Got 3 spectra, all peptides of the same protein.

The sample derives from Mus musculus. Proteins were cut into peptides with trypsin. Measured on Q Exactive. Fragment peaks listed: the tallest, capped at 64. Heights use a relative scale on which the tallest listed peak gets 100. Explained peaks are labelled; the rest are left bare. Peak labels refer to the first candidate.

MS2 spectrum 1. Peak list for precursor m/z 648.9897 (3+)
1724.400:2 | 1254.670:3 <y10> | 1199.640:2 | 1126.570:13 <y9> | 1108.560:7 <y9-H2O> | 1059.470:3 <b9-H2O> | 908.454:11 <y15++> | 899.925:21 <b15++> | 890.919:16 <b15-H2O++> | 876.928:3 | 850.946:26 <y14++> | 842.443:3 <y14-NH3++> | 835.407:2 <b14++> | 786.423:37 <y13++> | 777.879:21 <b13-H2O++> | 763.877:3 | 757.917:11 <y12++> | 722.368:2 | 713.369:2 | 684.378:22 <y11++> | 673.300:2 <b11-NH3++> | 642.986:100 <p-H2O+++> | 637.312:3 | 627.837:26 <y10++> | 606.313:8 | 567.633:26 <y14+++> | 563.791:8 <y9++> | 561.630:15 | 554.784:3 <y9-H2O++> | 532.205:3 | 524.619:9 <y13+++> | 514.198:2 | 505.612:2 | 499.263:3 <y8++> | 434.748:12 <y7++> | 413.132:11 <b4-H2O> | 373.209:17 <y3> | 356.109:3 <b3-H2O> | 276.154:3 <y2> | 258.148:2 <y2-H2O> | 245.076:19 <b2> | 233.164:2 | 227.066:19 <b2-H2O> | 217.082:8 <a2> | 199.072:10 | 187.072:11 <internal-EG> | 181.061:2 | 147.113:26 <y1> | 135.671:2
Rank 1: EDEGFIKEEERPLPEK
ID confidence: almost certain

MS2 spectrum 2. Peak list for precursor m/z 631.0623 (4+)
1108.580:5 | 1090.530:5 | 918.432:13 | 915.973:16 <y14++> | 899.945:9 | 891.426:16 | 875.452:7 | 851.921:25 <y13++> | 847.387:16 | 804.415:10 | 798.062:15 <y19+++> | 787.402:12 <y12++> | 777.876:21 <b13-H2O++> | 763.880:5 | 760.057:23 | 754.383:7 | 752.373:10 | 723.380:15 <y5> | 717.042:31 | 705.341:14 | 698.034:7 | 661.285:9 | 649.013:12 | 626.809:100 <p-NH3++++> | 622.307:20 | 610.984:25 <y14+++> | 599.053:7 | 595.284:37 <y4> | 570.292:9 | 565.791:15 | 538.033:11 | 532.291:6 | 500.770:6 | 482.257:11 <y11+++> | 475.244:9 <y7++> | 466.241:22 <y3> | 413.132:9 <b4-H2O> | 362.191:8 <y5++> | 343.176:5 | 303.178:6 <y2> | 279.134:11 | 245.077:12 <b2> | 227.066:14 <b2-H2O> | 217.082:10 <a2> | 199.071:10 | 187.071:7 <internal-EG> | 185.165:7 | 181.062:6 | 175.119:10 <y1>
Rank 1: EDEGFIKEEERPLPEKEYQR
ID confidence: almost certain

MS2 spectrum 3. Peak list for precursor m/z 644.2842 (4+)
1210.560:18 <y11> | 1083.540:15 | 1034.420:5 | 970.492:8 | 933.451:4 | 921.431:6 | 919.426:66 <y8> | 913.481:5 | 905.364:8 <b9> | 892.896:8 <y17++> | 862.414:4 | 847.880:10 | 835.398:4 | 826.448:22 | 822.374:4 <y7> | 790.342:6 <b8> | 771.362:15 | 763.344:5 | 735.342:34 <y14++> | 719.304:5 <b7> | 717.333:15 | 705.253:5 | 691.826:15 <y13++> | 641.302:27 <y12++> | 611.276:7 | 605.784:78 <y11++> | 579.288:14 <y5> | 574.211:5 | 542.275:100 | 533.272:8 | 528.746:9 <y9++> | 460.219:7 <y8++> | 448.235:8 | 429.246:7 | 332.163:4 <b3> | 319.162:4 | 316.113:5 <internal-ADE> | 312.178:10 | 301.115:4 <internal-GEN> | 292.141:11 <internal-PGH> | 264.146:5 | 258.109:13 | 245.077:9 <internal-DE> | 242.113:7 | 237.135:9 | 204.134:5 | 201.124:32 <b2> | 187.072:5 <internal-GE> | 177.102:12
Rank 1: TVMSGENADEASTAPGHPQDGSYPR
ID confidence: almost certain

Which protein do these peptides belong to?
Potassium voltage-gated channel subfamily A member 1 (Kcna1, P16388).

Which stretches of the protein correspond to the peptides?
TVMSGENADEASTAPGHPQDGSYPR (2-26), EDEGFIKEEERPLPEK (132-147), EDEGFIKEEERPLPEKEYQR (132-151).

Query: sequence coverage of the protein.
Coverage = 45/495 residues = 9%.